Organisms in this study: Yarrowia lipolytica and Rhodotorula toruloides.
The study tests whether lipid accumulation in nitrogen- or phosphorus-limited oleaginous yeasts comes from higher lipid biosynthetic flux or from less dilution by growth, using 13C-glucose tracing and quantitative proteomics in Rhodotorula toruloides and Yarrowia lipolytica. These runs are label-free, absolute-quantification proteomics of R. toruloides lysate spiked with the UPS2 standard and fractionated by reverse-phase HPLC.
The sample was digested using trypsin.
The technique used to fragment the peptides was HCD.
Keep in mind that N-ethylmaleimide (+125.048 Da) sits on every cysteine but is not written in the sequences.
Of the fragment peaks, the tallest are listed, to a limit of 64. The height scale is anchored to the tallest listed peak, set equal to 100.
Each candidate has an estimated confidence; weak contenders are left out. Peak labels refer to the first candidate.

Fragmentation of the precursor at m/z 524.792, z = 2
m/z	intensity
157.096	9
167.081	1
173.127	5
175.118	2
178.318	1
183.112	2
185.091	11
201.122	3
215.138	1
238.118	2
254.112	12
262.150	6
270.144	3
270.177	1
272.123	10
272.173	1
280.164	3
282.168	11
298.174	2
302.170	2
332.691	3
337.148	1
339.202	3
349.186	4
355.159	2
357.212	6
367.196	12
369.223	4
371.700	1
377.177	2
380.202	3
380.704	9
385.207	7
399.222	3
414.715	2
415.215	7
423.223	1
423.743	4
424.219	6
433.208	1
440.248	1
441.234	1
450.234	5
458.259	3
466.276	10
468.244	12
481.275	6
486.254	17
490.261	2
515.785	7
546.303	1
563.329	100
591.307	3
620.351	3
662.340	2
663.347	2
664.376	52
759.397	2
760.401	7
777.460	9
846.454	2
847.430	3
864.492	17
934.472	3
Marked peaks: 175.118: y1+ +R; 272.173: y2+ +P; 369.223: y3+ +P; 466.276: y4+ +P; 563.329: y5+ +P; 282.168: y5++; 664.376: y6+ +T; 332.691: y6++; 777.460: y7+ +I; 864.492: y8+ +S; 481.275: y9++ +P; 185.091: b2+ +SP; 272.123: b3+ +S; 385.207: b4+ +I; 486.254: b5+ +T; 546.303: y5-NH3+; 423.743: y8-H2O++; 167.081: b2-H2O+; 254.112: b3-H2O+; 367.196: b4-H2O+; 468.244: b5-H2O+; 759.397: b8-H2O+; 157.096: a2+; 357.212: a4+; 458.259: a5+; 515.785: p-H2O++; 173.127: SI-CO internal; 183.112: SI-H2O internal; 201.122: SI internal; 215.138: IT internal; 280.164: PSI-H2O internal; 298.174: PSI internal; 302.170: SIT internal; 399.222: PSIT internal
Putative peptide: SPSITPPPPR (99%)
Modifications: none | Elemental formula: C47H77N13O14 | Cleavages seen: 9 of 9 | From protein: PWI domain-containing protein (AAT19DRAFT_11531, A0A2S9ZX10) | Position in protein: 231-240 | Organism: Rhodotorula toruloides | Observed mass: 1047.569 Da